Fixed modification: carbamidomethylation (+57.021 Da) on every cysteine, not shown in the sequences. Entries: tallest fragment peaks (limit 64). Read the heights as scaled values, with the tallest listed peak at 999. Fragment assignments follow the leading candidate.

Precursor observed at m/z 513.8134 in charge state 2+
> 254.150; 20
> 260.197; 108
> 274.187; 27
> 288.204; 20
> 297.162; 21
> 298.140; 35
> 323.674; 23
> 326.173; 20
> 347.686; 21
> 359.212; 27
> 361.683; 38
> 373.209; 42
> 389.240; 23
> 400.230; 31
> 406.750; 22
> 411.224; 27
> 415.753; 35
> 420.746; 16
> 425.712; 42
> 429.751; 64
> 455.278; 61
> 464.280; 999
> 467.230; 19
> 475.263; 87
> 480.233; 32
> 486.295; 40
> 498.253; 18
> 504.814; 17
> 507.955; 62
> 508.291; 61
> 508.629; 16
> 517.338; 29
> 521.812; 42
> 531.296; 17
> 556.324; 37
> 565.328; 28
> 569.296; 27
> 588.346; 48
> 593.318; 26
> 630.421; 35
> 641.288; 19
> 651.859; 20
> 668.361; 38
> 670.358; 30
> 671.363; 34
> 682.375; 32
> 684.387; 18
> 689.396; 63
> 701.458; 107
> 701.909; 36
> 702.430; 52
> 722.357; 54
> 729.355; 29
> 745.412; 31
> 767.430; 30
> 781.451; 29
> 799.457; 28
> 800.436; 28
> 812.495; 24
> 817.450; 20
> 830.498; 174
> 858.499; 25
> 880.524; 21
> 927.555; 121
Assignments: y2 260.197; int(PEA) 298.140; b3 326.173; y3 389.240; y7-H2O++ 406.750; int(PEAL) 411.224; y7++ 415.753; y8-H2O++ 455.278; y8++ 464.280; precursor-H2O++ 504.814; y4 517.338; y5 630.421; int(PEALKE) 668.361; y6 701.458; b7 767.430; y7-H2O 812.495; y7 830.498; b8 880.524; y8 927.555
ID: VPEALKELK
Chance of being right: 0.99
Theoretical neutral mass: 1025.6121 Da
Mass error: +0.1 ppm
Matched intensity: 56%
Backbone bonds with an ion: 8 of 8
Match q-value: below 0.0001
Source protein: TPR domain protein (MXAN_2435, Q1D9L8)
Protein positions: 110-118
Organism: Myxococcus xanthus
Precursor neutral mass: 1025.612 Da
Stretches of unproven order: none
Further peaks fit a co-eluting peptide: HRADLEQTLSNVR [z=3] - y2 274.187; y4 475.263; b4 480.233; y5 588.346; b5 593.318; y6 689.396; b6 722.357; y7 817.450

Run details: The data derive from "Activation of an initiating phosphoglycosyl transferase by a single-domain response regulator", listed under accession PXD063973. Sample source (organism): Myxococcus xanthus DK 1622. Sample details: strain: DK1622 background; material: cells. Digestion of the proteins employed trypsin. The measurements used Orbitrap Exploris 480 as the mass spectrometer and HCD for fragmentation.